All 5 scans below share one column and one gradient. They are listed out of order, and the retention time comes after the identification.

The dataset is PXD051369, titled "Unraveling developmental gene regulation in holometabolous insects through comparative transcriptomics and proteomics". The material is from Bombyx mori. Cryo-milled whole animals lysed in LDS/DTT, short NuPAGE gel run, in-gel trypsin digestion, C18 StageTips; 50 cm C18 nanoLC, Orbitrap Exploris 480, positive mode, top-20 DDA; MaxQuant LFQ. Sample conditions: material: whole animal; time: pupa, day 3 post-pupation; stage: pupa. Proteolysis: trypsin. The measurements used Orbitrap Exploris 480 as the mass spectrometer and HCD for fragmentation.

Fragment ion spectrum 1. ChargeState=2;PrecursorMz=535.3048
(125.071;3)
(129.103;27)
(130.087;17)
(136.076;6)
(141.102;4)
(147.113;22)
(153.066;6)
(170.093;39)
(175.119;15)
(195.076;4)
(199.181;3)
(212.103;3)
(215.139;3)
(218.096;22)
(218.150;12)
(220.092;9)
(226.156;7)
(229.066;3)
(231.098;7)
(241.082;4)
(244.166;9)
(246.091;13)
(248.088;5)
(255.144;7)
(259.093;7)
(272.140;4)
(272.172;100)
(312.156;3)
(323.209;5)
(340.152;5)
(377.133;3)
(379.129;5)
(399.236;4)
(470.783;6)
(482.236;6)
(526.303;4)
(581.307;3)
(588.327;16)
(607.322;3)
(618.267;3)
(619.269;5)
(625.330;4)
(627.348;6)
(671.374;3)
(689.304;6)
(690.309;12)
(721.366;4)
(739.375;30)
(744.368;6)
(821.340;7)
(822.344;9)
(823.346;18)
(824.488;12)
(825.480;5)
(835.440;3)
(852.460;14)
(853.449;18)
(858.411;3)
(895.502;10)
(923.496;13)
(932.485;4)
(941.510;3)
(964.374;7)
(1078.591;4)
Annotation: y1 147.113, y2 218.150, y6 671.374, y8++ 470.783, b3 399.236, b5 625.330, b6 739.375, b7 852.460, b8 923.496, y1-H2O 129.103, y1-NH3 130.087, b5-H2O 607.322, b6-H2O 721.366, b7-NH3 835.440, a2 215.139, a8 895.502, precursor-H2O++ 526.303
Candidates:
  EIRPENLAK	0.99
RT (min): 37.7

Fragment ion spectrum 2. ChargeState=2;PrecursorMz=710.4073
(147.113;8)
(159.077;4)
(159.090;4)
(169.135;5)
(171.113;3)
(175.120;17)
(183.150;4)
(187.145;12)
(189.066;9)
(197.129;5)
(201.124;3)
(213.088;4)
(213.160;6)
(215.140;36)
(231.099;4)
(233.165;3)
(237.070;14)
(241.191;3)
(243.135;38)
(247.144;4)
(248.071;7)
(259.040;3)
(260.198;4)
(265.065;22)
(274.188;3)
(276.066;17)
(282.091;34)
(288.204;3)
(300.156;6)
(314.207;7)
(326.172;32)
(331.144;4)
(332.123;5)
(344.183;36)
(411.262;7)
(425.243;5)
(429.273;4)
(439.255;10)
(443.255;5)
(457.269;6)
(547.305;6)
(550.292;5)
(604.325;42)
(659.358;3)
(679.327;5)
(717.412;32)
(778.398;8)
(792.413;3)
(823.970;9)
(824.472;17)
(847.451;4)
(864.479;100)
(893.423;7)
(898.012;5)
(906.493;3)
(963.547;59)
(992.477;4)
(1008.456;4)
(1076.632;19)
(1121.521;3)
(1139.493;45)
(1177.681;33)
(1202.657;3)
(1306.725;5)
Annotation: y1 175.120, y2 274.188, y4 547.305, y5 604.325, y6 717.412, y7 864.479, y8 963.547, y9 1076.632, y10 1177.681, y11 1306.725, b2 243.135, b3 344.183, b4 457.269, y7-NH3 847.451, b3-H2O 326.172, b4-H2O 439.255, a2 215.140, a4 429.273, internal-IG 171.113, internal-ET-H2O 213.088, internal-LV 213.160, internal-ET 231.099, internal-VF 247.144, internal-TLV 314.207, internal-IGC[Carbamidomethyl] 331.144
Candidates:
  IETLVFIGC[Carbamidomethyl]LVR	0.99
RT (min): 113.2

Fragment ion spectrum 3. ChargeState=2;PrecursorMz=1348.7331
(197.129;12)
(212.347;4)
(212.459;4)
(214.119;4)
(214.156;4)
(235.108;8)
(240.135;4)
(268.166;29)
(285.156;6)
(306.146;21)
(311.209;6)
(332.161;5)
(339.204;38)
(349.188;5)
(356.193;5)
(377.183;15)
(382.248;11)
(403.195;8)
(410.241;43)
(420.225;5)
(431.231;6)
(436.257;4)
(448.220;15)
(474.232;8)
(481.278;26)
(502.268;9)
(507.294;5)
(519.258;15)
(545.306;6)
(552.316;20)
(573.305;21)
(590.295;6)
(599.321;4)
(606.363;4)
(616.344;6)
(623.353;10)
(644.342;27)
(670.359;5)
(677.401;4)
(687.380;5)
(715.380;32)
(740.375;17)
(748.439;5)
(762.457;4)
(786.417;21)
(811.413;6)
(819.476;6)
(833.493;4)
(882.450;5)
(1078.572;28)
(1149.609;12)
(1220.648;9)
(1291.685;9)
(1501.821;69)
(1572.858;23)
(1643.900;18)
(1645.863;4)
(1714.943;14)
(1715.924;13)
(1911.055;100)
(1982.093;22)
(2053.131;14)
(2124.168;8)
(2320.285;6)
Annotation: y6 740.375, y7 811.413, y8 882.450, y10 1078.572, y11 1149.609, y12 1220.648, y13 1291.685, y15 1501.821, y16 1572.858, y17 1643.900, y18 1714.943, y20 1911.055, y21 1982.093, y22 2053.131, y23 2124.168, y25 2320.285, b2 235.108, b3 306.146, b4 377.183, b5 474.232, b6 573.305, b7 644.342, b8 715.380, b9 786.417, a4 349.188, a6 545.306, a7 616.344, a8 687.380, internal-PV 197.129, internal-AAA 214.119, internal-AAP 240.135, internal-APV 268.166, internal-APY 332.161, internal-AAPV 339.204, internal-PVAAA 410.241, internal-PVAAP 436.257, internal-PVAAAP 507.294, internal-PVAAPY 599.321
Candidates:
  YAAAPVAAAPVAAAPIAAAPVAAPYYAAR	0.99
RT (min): 106.1

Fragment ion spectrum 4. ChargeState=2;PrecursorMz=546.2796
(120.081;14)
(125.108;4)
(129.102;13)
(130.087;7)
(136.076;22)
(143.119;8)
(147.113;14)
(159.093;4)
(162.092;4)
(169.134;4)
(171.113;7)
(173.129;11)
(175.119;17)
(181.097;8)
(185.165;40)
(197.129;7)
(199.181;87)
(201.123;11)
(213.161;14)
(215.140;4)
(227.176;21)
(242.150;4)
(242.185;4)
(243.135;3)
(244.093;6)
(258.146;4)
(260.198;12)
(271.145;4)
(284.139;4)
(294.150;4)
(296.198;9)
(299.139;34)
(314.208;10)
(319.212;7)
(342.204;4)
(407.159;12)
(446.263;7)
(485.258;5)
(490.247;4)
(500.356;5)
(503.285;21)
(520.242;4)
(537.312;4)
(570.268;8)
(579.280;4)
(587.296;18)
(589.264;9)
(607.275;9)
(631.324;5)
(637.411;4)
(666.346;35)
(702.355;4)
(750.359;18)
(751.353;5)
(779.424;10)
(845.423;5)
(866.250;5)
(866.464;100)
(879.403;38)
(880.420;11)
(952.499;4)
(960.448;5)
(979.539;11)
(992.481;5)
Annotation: y1 175.119, y3 490.247, y4 587.296, y4++ 294.150, y5 750.359, y6 879.403, y7 992.481, b2 213.161, b3 342.204, y4-NH3 570.268, a2 185.165, a3 314.208, Y immonium 136.076, W immonium 159.093
Candidates:
  VIEYPWER	0.99
Probable co-eluting peptide: IISLYGGEIK, 2+, precursor 546.82. Ions: y1 147.113, b2 227.176, y2 260.198, y4 446.263, y5 503.285, y6 666.346, y8 866.464
RT (min): 78.0

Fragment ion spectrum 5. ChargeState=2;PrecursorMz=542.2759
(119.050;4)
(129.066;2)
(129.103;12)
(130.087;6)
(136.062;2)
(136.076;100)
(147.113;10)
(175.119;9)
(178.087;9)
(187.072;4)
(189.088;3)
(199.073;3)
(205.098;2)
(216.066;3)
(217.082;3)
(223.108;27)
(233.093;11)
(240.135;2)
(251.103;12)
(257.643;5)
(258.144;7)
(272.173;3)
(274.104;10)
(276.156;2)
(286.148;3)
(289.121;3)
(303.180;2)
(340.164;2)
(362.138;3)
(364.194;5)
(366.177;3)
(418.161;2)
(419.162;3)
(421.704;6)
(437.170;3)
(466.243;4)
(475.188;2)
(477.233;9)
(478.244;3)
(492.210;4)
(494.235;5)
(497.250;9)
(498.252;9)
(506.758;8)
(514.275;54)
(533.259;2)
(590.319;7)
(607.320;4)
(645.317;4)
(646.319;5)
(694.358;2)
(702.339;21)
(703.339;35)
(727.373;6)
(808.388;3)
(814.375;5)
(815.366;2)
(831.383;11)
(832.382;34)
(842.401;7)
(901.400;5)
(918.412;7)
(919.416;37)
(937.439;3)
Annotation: y1 147.113, y2 276.156, y4 477.233, y5 590.319, y6 727.373, y6++ 364.194, y7 842.401, y7++ 421.704, y8++ 478.244, y9++ 506.758, b2 129.066, b5 494.235, b6 607.320, b7 694.358, b8 808.388, b9 937.439, y1-H2O 129.103, y1-NH3 130.087, y2-H2O 258.144, a5 466.243, internal-LDH 366.177
Candidates:
  AGLDHLSNEK	0.99
Probable co-eluting peptide: YSEGMPNQR, 2+, precursor 541.24. Ions: y1 175.119, b2 251.103, y2 303.180, b4 437.170, y4 514.275, y5 645.317, y6 702.339, y7 831.383, y8 918.412
RT (min): 31.4